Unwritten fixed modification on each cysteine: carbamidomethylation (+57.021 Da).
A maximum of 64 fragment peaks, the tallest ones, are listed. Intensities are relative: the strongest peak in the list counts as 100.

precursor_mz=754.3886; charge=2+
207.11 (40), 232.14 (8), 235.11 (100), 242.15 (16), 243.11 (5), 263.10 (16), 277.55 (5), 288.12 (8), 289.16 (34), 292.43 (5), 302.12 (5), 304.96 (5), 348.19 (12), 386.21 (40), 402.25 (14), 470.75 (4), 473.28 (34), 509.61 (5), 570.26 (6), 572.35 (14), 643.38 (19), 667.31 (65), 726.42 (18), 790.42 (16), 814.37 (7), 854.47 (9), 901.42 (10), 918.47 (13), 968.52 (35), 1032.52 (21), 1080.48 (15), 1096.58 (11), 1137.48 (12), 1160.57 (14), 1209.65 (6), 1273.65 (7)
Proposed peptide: AYLQNQM(ox)AVALGGR [99%]
Modified residues: oxidation on M7 | Chemical formula: C64H106N20O20S | Calculated monoisotopic mass: 1506.7613 Da | Cleavages seen: 11 of 13 | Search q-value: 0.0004 | Order not shown by the fragments: A1-Y2, G13-R14
Peaks accounted for: a2 207.11, y2 232.14, b2 235.11, int(LQ) 242.15, int(QN) 243.11, y3 289.16, b3 348.19, y4 402.25, y5 473.28, y6 572.35, y7 643.38, y8-64 726.42, y8 790.42, y9 918.47, y10-64 968.52, y10 1032.52, y11-64 1096.58, y11 1160.57, y12 1273.65

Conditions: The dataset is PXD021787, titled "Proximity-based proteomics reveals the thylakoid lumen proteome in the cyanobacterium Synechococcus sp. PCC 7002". The study's record names Synechococcus sp. and Picosynechococcus sp. PCC 7002. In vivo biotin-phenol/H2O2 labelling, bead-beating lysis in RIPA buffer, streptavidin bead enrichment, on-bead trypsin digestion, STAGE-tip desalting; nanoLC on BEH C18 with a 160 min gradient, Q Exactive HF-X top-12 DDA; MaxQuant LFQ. Recorded for this sample: strain: PCC 7002; material: cells; medium: A+ medium, 37 °C, continuous light; treatment: biotin-phenol 2.5 mM 30 min then H2O2 10 mM 1 min (APEX2 labelling); extract: streptavidin enrichment of biotinylated proteins, on-bead trypsin digest. Cleavage enzyme: trypsin. The peptides were measured on Q Exactive HF-X. The peak lists were processed by MaxQuant, which moves fragments of known charge to their 1+ m/z.